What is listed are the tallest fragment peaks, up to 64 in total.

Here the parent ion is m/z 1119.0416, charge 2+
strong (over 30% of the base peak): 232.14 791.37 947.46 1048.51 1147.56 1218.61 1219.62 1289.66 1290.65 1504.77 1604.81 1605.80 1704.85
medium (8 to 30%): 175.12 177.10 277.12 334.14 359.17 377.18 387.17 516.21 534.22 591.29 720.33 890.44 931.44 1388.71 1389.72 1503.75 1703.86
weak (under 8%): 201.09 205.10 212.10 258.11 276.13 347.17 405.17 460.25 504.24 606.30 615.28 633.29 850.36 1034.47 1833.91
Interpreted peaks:
m/z 175.12: y(1)
m/z 232.14: y(2)
m/z 347.17: y(3)
m/z 460.25: y(4)
m/z 591.29: y(5)
m/z 720.33: y(6)
m/z 791.37: y(7)
m/z 890.44: y(8)
m/z 947.46: y(9)
m/z 1048.51: y(10)
m/z 1147.56: y(11)
m/z 1218.61: y(12)
m/z 1289.66: y(13)
m/z 1388.71: y(14)
m/z 1503.75: y(15)
m/z 1604.81: y(16)
m/z 1703.86: y(17)
m/z 201.09: b(2)
m/z 258.11: b(3)
m/z 405.17: b(4)
m/z 534.22: b(5)
m/z 633.29: b(6)
m/z 387.17: b(4)-H2O
m/z 516.21: b(5)-H2O
m/z 615.28: b(6)-H2O
m/z 377.18: a(4)
m/z 177.10: internal GF-CO
m/z 205.10: internal GF
m/z 276.13: internal AGF
m/z 277.12: internal FE
m/z 334.14: internal GFE
m/z 1219.62: y(12) iso1
m/z 1290.65: y(13) iso1
m/z 1389.72: y(14) iso1
m/z 1704.85: y(17) iso1
Suggested sequence: EAGFEVTDVAAVTGVAEMLDGR - 99%
Modifications: none; Molecular formula: C95H153N25O35S; Precursor error: +0.2 ppm; Backbone bonds with an ion: 20 of 21; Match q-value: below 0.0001; Measured neutral mass: 2236.069 Da

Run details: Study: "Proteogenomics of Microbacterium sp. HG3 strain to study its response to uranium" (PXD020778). Sample organism: Microbacterium sp. Experimental condition: strain: HG3. Digested with trypsin. The instrument in this experiment was Q Exactive HF.